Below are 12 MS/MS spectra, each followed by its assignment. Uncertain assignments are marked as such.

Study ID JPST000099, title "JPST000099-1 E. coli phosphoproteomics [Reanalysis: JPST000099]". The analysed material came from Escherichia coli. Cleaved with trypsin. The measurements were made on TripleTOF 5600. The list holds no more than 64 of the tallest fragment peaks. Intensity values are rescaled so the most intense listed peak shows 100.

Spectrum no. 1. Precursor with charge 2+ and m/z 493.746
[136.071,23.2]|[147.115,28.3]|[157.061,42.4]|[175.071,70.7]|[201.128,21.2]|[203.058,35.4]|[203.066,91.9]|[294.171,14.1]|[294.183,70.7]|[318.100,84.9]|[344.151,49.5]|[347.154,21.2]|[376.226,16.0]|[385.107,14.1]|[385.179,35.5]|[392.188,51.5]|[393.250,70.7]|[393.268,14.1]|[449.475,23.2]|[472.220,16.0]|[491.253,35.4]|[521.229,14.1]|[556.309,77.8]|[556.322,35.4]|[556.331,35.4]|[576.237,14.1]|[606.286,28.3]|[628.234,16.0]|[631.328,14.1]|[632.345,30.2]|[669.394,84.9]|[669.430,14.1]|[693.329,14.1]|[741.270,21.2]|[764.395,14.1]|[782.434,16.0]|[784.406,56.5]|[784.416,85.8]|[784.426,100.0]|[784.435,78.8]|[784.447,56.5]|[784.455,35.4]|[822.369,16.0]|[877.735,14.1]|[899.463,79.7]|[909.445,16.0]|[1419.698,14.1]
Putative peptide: SDDLYVFK
Confidence: 99%
Peak annotations: 147.115 (y1); 294.183 (y2); 393.250 (y3); 556.309 (y4); 669.394 (y5); 784.426 (y6); 899.463 (y7); 203.066 (b2); 376.226 (y3-NH3); 576.237 (b5-H2O); 822.369 (b7-H2O); 175.071 (a2); 491.253 (internal DLYV)

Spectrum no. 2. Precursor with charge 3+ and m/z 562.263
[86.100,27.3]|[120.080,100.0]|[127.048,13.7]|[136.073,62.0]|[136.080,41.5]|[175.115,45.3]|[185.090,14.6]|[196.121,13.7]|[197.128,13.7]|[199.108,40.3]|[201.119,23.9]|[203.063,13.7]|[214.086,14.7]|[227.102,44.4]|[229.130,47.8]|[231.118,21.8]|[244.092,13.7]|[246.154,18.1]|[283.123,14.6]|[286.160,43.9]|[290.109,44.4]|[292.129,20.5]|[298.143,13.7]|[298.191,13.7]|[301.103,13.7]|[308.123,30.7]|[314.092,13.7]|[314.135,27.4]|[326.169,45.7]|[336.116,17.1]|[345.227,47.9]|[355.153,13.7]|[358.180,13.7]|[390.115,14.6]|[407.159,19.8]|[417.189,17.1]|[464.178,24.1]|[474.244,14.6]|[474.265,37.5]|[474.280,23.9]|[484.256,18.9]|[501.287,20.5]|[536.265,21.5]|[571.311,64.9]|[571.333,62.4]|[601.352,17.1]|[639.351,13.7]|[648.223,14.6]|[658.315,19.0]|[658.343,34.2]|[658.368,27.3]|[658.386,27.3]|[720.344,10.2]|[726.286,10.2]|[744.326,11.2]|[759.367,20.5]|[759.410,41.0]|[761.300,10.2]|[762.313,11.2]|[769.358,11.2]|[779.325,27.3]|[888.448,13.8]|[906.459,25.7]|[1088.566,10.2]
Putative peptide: N[+0.9840]GYQDSLFTSPEVAR
Confidence: 95%
Peak annotations: 175.115 (y1); 246.154 (y2); 345.227 (y3); 474.265 (y4); 571.311 (y5); 286.160 (y5^2+); 658.343 (y6); 759.410 (y7); 906.459 (y8); 336.116 (b3); 464.178 (b4); 779.325 (b7); 229.130 (y2-NH3); 888.448 (y8-H2O); 1088.566 (y10-H2O); 648.223 (b6-H2O); 761.300 (b7-H2O); 308.123 (a3); 185.090 (internal SP); 199.108 (internal PE-CO); 203.063 (internal DS); 227.102 (internal PE); 244.092 (internal QD); 292.129 (internal YQ); 326.169 (internal PEV); 120.080 (imm(F)); 136.073 (imm(Y))

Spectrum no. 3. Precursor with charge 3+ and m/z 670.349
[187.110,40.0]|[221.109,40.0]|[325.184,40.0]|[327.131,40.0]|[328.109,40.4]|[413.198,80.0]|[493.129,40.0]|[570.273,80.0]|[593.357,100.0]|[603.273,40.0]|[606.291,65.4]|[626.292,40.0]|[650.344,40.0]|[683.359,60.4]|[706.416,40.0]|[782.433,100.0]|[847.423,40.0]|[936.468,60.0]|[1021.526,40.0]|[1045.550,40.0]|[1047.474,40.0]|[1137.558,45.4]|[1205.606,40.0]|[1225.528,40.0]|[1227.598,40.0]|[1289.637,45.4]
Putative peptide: [+28.0313]-EIPSDIVYQDDLVTAFR
Confidence: 40%
Peak annotations: 706.416 (y6); 936.468 (y8); 1227.598 (y10); 570.273 (b5); 683.359 (b6); 782.433 (b7); 413.198 (internal IPSD)

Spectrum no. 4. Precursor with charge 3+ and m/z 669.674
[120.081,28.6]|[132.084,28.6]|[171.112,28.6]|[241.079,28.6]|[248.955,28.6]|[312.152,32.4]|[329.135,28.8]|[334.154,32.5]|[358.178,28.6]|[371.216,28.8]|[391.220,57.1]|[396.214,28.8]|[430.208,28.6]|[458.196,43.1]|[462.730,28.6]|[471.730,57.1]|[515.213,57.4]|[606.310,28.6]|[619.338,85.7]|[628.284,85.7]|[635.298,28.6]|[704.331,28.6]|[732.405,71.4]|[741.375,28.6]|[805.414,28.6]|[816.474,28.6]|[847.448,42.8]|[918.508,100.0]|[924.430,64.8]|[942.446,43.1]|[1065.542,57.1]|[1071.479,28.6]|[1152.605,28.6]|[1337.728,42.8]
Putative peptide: [+28.0313]-AANDDLLNSFWLLDSEK[+28.0313]
Confidence: 90%
Peak annotations: 391.220 (y3); 619.338 (y5); 732.405 (y6); 918.508 (y7); 1065.542 (y8); 1152.605 (y9); 171.112 (b2); 515.213 (b5); 628.284 (b6); 741.375 (b7); 942.446 (b9); 924.430 (b9-H2O); 334.154 (internal FW); 120.081 (imm(F))

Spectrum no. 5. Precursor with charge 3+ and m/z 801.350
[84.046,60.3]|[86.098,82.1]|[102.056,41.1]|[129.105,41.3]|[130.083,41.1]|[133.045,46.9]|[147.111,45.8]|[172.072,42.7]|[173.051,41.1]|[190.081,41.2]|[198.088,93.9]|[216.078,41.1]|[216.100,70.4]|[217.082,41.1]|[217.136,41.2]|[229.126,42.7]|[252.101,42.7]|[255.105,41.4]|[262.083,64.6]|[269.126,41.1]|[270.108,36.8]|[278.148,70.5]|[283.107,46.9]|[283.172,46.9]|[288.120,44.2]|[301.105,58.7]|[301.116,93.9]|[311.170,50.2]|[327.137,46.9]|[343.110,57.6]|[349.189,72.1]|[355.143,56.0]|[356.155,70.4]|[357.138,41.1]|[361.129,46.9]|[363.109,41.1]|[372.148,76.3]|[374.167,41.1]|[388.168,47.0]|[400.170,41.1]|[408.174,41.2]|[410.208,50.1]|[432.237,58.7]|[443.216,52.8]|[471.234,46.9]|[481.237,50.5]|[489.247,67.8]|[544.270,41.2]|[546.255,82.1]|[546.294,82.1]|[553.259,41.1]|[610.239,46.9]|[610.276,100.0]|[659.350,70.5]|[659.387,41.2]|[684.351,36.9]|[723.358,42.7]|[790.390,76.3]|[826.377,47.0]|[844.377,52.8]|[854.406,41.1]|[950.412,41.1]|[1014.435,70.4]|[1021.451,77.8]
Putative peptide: N[+0.9840]GQAVGTNTIGSSEAC[+57.0215]MLGGM[+15.9949]AMK
Confidence: 85%
Peak annotations: 147.111 (y1); 278.148 (y2); 349.189 (y3); 610.276 (y6); 723.358 (y7); 854.406 (y8); 1014.435 (y9); 301.116 (b3); 372.148 (b4); 844.377 (b9); 489.247 (y5-CH4SO); 283.107 (b3-H2O); 826.377 (b9-H2O); 270.108 (internal SEA-H2O); 288.120 (internal SEA); 374.167 (internal GTNT); 84.046 (imm(E-H2O)); 86.098 (imm(L/I)); 102.056 (imm(E))

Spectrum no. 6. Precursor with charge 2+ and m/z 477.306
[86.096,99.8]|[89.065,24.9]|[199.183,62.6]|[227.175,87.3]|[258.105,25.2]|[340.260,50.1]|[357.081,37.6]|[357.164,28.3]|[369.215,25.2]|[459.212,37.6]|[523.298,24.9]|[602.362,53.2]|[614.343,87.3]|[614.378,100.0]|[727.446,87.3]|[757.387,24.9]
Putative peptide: unidentified

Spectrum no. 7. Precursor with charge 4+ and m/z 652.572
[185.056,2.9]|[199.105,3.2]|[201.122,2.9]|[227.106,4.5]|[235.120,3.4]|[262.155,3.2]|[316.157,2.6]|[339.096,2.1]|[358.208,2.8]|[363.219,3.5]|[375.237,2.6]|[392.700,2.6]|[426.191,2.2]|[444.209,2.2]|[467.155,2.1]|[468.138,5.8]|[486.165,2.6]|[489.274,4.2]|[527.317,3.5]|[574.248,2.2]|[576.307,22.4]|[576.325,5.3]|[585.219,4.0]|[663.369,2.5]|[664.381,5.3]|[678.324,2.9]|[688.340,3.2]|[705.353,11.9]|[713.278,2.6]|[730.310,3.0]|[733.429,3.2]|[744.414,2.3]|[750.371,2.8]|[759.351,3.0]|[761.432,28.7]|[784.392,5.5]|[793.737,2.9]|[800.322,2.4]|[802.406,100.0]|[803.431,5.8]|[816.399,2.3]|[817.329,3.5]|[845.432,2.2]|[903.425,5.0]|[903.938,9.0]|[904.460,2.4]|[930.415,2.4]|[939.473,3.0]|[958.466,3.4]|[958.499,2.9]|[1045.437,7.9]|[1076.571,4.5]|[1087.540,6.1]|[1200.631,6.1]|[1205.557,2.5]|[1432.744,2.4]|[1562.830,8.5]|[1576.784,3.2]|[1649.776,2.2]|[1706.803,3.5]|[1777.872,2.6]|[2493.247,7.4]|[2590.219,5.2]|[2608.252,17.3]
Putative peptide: NN[+0.9840]GSEVQSLDPHKIEGVPESNISR
Confidence: 90%
Also possible: N[+0.9840]NGSEVQSLDPHKIEGVPESNISR [5%]
The peaks do not settle the modification site.
Peak annotations under the best match: 262.155 (y2); 375.237 (y3); 489.274 (y4); 576.307 (y5); 705.353 (y6); 802.406 (y7); 958.499 (y9); 1087.540 (y10); 1200.631 (y11); 1562.830 (y14); 939.473 (y17^2+); 2493.247 (y23); 730.310 (b7); 817.329 (b8); 930.415 (b9); 1045.437 (b10); 1649.776 (b15); 1706.803 (b16); 903.425 (b17^2+); 358.208 (y3-NH3); 688.340 (y6-NH3); 784.392 (y7-H2O); 392.700 (y7-H2O^2+); 585.219 (b6-NH3); 713.278 (b7-NH3); 816.399 (b15-H2O^2+); 201.122 (internal SL); 235.120 (internal PH); 444.209 (internal SEVQ)

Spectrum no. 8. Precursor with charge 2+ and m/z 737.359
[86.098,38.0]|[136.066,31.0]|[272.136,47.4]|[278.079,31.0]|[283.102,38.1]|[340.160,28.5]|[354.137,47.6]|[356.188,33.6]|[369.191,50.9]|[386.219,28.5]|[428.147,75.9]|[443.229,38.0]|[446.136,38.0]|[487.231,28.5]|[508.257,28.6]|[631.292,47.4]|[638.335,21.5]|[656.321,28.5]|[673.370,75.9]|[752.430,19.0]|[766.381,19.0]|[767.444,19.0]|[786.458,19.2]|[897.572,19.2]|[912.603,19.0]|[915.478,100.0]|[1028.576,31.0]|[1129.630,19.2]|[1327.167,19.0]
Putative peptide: DDNTIEISVTPNR
Confidence: 99%
Peak annotations: 386.219 (y3); 673.370 (y6); 786.458 (y7); 1028.576 (y9); 1129.630 (y10); 272.136 (y2-NH3); 369.191 (y3-NH3); 428.147 (b4-H2O); 86.098 (imm(L/I))

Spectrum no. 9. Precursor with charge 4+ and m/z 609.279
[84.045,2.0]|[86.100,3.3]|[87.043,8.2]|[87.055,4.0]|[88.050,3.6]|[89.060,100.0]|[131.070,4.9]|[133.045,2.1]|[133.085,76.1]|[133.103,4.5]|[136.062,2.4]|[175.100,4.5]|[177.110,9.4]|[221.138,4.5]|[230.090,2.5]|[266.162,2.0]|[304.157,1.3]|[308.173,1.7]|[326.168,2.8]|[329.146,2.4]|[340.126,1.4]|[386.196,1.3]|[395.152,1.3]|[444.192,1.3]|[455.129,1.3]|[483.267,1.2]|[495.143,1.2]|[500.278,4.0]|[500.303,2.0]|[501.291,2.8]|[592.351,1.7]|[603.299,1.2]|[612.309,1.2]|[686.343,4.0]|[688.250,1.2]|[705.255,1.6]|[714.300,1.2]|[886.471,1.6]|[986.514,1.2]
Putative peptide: SNQNTC[+57.0215]INQMPC[+57.0215]VSLGEPVER selected as M+1
Confidence: 75%
Peak annotations: 304.157 (y2); 500.278 (y4); 686.343 (y6); 886.471 (y8); 444.192 (b4); 705.255 (b6); 386.196 (y3-NH3); 612.309 (y5-NH3); 84.045 (imm(E-H2O)); 87.055 (imm(N))

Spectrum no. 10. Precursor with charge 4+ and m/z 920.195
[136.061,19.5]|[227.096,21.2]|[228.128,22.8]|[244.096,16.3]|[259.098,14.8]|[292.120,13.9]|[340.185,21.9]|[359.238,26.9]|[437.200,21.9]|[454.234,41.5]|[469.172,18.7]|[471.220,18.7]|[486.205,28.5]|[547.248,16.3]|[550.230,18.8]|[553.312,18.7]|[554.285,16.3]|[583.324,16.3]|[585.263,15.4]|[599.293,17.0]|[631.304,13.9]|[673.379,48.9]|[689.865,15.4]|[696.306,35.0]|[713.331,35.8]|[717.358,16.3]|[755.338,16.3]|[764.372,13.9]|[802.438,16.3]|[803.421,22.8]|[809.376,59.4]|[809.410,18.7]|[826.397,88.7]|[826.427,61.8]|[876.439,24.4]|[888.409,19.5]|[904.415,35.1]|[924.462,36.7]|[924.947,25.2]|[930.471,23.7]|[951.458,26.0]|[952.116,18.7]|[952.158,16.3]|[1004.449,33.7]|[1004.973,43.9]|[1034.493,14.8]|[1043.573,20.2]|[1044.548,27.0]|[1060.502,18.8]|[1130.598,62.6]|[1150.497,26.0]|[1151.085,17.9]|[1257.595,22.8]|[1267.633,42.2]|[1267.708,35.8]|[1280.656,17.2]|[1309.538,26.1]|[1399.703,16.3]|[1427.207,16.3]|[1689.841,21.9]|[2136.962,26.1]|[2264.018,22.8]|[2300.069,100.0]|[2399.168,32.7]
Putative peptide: VQDQNQIPELNVYQC[+57.0215]GTYQMHSLQEAQDIAR selected as M+1
Confidence: 65%
Also possible: VQDQNQIPELNVYQC[+57.0215]GTYQ[+0.9840]MHSLQEAQDIAR [15%]; VQDQNQIPELNVYQ[+0.9840]C[+57.0215]GTYQMHSLQEAQDIAR [5%]
Peak annotations under the best match: 359.238 (y3); 930.471 (y8); 1130.598 (y10); 1267.633 (y11); 1004.449 (y17^2+); 471.220 (b4); 585.263 (b5); 713.331 (b6); 826.397 (b7); 696.306 (b6-NH3); 809.376 (b7-NH3); 1034.493 (b9-H2O); 340.185 (internal IPE)

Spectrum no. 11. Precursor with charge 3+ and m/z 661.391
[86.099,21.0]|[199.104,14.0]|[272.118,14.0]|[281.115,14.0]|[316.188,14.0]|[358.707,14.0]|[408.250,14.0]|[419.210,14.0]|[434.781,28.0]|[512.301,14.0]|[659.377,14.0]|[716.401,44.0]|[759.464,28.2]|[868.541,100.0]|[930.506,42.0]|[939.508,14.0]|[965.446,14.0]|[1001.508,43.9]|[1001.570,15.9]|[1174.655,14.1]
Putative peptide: [+28.0313]-SSIPVFGVDALPEALALVK[+28.0313]
Confidence: 40%
Peak annotations: 868.541 (y8); 434.781 (y8^2+); 316.188 (b3); 512.301 (b5); 659.377 (b6); 716.401 (b7); 930.506 (b9); 86.099 (imm(L/I))

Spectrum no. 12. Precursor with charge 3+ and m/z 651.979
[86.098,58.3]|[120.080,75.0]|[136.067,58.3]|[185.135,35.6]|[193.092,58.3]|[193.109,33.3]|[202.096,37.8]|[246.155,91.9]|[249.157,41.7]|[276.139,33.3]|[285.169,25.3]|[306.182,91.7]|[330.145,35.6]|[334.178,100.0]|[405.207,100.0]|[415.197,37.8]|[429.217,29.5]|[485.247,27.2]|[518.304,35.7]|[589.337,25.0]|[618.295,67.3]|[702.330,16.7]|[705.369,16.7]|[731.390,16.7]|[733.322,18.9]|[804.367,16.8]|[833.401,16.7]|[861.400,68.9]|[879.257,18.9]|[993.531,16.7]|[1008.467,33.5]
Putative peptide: [+57.0215]-YLAIADELFGADWADAR
Confidence: 75%
Peak annotations: 246.155 (y2); 618.295 (y5); 733.322 (y6); 804.367 (y7); 861.400 (y8); 1008.467 (y9); 334.178 (b2); 405.207 (b3); 518.304 (b4); 589.337 (b5); 833.401 (b7); 415.197 (y4-NH3); 306.182 (a2); 86.098 (imm(L/I)); 120.080 (imm(F))